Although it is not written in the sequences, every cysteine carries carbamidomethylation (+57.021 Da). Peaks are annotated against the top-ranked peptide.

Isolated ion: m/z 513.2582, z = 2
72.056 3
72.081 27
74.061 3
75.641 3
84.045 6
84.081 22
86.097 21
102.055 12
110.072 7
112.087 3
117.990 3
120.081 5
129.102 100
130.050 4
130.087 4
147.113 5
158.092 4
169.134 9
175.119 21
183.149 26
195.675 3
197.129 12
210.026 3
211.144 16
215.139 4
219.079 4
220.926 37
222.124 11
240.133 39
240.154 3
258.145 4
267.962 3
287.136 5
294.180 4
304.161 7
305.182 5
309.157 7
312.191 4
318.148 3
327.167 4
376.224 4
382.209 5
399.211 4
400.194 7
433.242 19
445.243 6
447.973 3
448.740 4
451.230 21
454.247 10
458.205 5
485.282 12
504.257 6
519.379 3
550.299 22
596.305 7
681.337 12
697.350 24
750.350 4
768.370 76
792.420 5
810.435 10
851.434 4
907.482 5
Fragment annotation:
175.119 → y1+
304.161 → y2+
451.230 → y3+
550.299 → y4+
681.337 → y5+
768.370 → y6+
448.740 → y7++
258.145 → b2+
158.092 → y1-NH3+
287.136 → y2-NH3+
240.133 → b2-H2O+
327.167 → b3-H2O+
458.205 → b4-H2O+
102.055 → a1+
504.257 → precursor-H2O++
318.148 → internal SMV
72.081 → Imm-V
84.045 → Imm-E-H2O
84.081 → Imm-K-NH3
112.087 → Imm-R-NH3
120.081 → Imm-F
Top hit: EKSMVFER, 99%
Mods: none; Elemental formula: C44H72N12O14S; Theoretical neutral mass: 1024.5012 Da; Error: +0.7 ppm; Share of listed intensity explained: 41%; Bonds covered: 7 of 7; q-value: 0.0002; Precursor neutral mass: 1024.502 Da; Stretches of unproven order: none

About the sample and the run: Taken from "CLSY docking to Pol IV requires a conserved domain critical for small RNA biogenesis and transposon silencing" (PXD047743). Sample organism: Arabidopsis thaliana. Conditions of this sample: material: flowers, immunoprecipitated. Digestion of the proteins employed trypsin. Mass spectrometer used: Q Exactive.